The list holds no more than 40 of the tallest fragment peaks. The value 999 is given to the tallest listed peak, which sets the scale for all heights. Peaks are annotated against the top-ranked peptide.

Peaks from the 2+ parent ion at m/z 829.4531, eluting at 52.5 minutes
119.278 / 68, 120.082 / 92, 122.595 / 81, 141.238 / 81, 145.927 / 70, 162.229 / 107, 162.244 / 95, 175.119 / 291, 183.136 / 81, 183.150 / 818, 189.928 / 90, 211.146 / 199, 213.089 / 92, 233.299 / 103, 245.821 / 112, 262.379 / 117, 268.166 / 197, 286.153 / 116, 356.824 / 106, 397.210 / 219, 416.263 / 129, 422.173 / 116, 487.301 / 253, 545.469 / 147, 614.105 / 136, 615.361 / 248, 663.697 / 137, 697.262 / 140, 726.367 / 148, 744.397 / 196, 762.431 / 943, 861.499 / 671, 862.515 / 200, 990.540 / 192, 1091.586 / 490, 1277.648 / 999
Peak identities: 120.082 (imm F) | 175.119 (y1) | 183.150 (int PL-28) | 211.146 (int PL) | 268.166 (b3) | 286.153 (y2-17) | 397.210 (int PLGQ(deam)) | 416.263 (y3) | 487.301 (y4) | 615.361 (y5) | 744.397 (y13^2) | 762.431 (y6) | 861.499 (y7) | 990.540 (y8) | 1091.586 (y9) | 1277.648 (y11)
Proposed sequence: AVPLGQ(deam)TEVFQALQR, 99%
Bonds covered: 11 of 14
Species: Homo sapiens
Residues whose order the peaks leave open: A1-V2, G5-Q6, L13-Q14

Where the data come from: In terms of species, the sample is from Homo sapiens. Peptide fragmentation: HCD.